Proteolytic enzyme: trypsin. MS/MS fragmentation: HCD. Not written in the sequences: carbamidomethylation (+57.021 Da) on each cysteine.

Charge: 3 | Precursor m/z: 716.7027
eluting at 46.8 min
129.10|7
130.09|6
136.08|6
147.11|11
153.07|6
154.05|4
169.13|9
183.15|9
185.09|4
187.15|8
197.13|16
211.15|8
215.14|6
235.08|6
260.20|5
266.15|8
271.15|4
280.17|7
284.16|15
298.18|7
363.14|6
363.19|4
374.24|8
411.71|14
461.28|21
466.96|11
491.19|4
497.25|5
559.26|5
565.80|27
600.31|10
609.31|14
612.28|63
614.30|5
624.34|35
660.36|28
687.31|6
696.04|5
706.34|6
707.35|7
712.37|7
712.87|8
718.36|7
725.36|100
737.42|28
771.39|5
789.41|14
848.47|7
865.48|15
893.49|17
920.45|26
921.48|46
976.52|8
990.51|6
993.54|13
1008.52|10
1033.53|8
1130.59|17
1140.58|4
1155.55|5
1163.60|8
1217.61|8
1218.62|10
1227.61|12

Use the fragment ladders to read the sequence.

For the precursor at m/z 716.7027 in charge state 3+, the neutral mass is 2147.086 Da.

Reading from the C-terminal end, the y series starts at water plus a proton (19.018):
y1 147.11: +128.09 = K
y2 260.20: +113.09 = L/I
y3 374.24: +114.04 = N
y4 461.28: +87.04 = S
y5 624.34: +163.06 = Y
y6 737.42: +113.08 = L/I
y7 865.48: +128.06 = Q
y8 993.54: +128.06 = Q
y9 1140.58: +147.04 = M(+15.99)
y10 1227.61: +87.03 = S
From the last y ion to the intact peptide (MH+): 920.48 = an unassigned stretch

b ladder, read from the N-terminal end, beginning with a proton (1.007):
b2 271.15: +270.14 = a gap that could be N + R
b4 497.25: +226.10 = a gap that could be E + P
b5 612.28: +115.03 = D
b6 725.36: +113.08 = L/I
b8 921.48: +196.12 = a gap that could be P + V
b9 1008.52: +87.04 = S
b10 1155.55: +147.03 = M(+15.99)

Result: {270.14}{226.10}DL{196.12}SM[+15.9949]QQLYSNLK, incomplete where a mass is shown. L is written for L/I.

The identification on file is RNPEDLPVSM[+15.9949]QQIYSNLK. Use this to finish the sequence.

270.14 Da is RN, whose residues add up to 270.144.
226.10 Da is PE, whose residues add up to 226.095.
196.12 Da is PV, whose residues add up to 196.121.
Total: 2147.068 Da calculated, 2147.086 Da from the precursor.

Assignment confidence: high, 99%
Labelled peaks:
  129.10 y1-H2O
  130.09 y1-NH3
  136.08 Imm-Y
  147.11 y1
  169.13 internal-PV-CO
  183.15 internal-LP-CO
  197.13 internal-PV
  211.15 internal-LP
  235.08 internal-SM[+15.9949]
  260.20 y2
  266.15 internal-PVS-H2O
  271.15 b2
  284.16 internal-PVS
  363.14 internal-SM[+15.9949]Q
  363.19 b6²⁺
  374.24 y3
  411.71 b7²⁺
  461.28 y4
  491.19 internal-SM[+15.9949]QQ
  497.25 b4
  559.26 internal-PVSM[+15.9949]Q
  612.28 b5
  624.34 y5
  706.34 b12²⁺
  707.35 b6-H2O
  712.37 y12²⁺
  712.87 y12²⁺ 13C
  725.36 b6
  737.42 y6
  865.48 y7
  893.49 a8
  921.48 b8
  976.52 y8-NH3
  990.51 b9-H2O
  993.54 y8
  1008.52 b9
  1140.58 y9
  1155.55 b10
  1227.61 y10